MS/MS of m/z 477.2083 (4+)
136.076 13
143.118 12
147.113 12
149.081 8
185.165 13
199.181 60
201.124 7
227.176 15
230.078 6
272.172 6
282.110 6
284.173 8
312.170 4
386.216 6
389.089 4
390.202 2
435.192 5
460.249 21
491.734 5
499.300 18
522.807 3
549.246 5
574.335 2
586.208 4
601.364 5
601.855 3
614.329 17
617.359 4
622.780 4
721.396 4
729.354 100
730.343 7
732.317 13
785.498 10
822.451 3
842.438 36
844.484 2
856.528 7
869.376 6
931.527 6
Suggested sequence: TTQDTDFDLHGMMEHK
Estimated probability: 0.90
Formula: C79H120N22O29S2
Theoretical neutral mass: 1904.8033 Da
Share of listed intensity explained: 12%
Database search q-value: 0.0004
Observed mass: 1904.804 Da
Residues the ladder does not order: T1-D6, G11-E14
Annotated peaks: 732.317 -> y6, 147.113 -> y1, 284.173 -> y2, 869.376 -> y7, 549.246 -> y9^2, 435.192 -> y7^2, 491.734 -> y8^2, 622.780 -> y10^2

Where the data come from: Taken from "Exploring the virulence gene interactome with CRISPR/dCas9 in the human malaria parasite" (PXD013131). Sample organism: Plasmodium falciparum 3D7. The protein sample was treated with trypsin for digestion. Data were collected with HCD fragmentation on Q Exactive HF-X.